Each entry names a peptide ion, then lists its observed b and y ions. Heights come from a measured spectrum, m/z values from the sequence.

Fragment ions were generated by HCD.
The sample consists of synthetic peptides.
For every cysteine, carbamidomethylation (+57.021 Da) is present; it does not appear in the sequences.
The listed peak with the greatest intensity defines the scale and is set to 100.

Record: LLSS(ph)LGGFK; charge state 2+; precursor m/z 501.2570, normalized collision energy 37
147.1128 [100.0] y1
227.1754 [50.0] b2
261.1577 [10.0] y5(2+)
294.1812 [42.0] y2
351.2027 [30.0] y3
408.2242 [53.0] y4
521.3082 [31.0] y5

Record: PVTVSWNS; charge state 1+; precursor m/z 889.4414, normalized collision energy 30
197.1284 [46.0] b2
220.0928 [20.0] y2
298.1761 [100.0] b3
397.2445 [34.0] b4
406.1721 [14.0] y3
484.2766 [36.0] b5
493.2041 [8.0] y4
670.3559 [10.0] b6
784.3988 [10.0] b7

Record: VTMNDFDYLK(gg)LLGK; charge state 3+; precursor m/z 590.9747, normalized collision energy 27
147.1128 [20.0] y1
201.1234 [59.0] b2
204.1343 [71.0] y2
317.2183 [34.0] y3
336.7238 [5.0] y5(2+)
393.2658 [9.0] y6(2+)
430.3024 [42.0] y4
474.7975 [10.0] y7(2+)
561.2337 [11.0] b5
605.8452 [10.0] y9(2+)
663.3586 [14.0] y10(2+)
672.4403 [64.0] y5
720.3801 [52.0] y11(2+)
785.5244 [38.0] y6
785.9003 [100.0] y12(2+)
823.3291 [18.0] b7
836.4242 [94.0] y13(2+)
948.5877 [26.0] y7
986.3924 [7.0] b8
1063.6146 [34.0] y8
1099.4764 [4.0] b9
1210.6830 [15.0] y9
1325.7100 [15.0] y10
1439.7529 [9.0] y11

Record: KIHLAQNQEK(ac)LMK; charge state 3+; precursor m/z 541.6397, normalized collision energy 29
147.1128 [44.0] y1
242.1863 [7.0] b2
246.6683 [10.0] b4(2+)
278.1533 [41.0] y2
282.1868 [20.0] b5(2+)
346.2161 [26.0] b6(2+)
379.2452 [33.0] b3
391.2374 [27.0] y3
403.2376 [35.0] b7(2+)
409.7257 [7.0] y6(2+)
466.7471 [9.0] y7(2+)
467.2669 [26.0] b8(2+)
492.3293 [26.0] b4
530.7764 [16.0] y8(2+)
531.7881 [13.0] b9(2+)
561.3429 [63.0] y4
563.3664 [25.0] b5
566.2950 [3.0] y9(2+)
616.8409 [40.0] b10(2+)
622.8370 [3.0] y10(2+)
673.3830 [29.0] b11(2+)
690.3855 [100.0] y5
738.9032 [6.0] b12(2+)
747.9085 [6.0] y12(2+)
805.4679 [18.0] b7
818.4440 [50.0] y6
932.4870 [54.0] y7
1060.5455 [6.0] y8
1062.5691 [10.0] b9
1131.5826 [7.0] y9

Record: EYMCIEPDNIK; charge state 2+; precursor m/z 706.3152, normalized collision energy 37
147.1128 [7.0] y1
260.1969 [6.0] y2
293.1132 [32.0] b2
374.2398 [18.0] y3
424.1537 [4.0] b3
489.2667 [7.0] y4
586.3195 [100.0] y5
715.3621 [27.0] y6
828.4462 [24.0] y7
988.4768 [21.0] y8
1119.5173 [11.0] y9